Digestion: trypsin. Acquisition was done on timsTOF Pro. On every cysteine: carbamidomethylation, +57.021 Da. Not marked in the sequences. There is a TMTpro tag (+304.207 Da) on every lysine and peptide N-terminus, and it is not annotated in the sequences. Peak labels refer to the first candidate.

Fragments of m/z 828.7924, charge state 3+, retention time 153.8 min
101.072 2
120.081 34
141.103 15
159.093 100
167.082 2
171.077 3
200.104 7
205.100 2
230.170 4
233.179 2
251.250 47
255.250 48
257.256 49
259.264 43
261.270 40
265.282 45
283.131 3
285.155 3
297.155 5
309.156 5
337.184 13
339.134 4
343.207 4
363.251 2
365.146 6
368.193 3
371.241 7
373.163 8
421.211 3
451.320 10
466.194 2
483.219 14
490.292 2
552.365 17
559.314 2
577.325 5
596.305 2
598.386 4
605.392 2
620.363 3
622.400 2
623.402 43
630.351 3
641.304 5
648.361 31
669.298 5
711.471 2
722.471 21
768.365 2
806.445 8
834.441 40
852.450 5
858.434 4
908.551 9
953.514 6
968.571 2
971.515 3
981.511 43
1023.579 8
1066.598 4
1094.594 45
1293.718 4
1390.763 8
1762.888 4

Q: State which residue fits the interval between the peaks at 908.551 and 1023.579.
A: The peaks are 115.028 apart, matching aspartate (D) with residue mass 115.027.

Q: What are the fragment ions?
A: 159.093 -> Imm-W, 1094.594 -> b7, 981.511 -> b6, 623.402 -> y3, 834.441 -> b5, 120.081 -> Imm-F, 648.361 -> b4, 722.471 -> y4, 552.365 -> y2, 483.219 -> internal-PAQAD, 451.320 -> y1, 908.551 -> y5, 1023.579 -> y6, 806.445 -> a5, 200.104 -> internal-AQ, 953.514 -> a6, 297.155 -> internal-PAQ, 669.298 -> internal-PAQADW, 577.325 -> b3, 1293.718 -> y9, 1762.888 -> b13, 1066.598 -> a7, 368.193 -> internal-PAQA, 630.351 -> b4-H2O, 605.392 -> y3-H2O, 490.292 -> b2, 559.314 -> b3-H2O, 101.072 -> Imm-Q

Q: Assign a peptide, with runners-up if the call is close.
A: GQSAWFLPAQADWVATK
Est. probability: 99%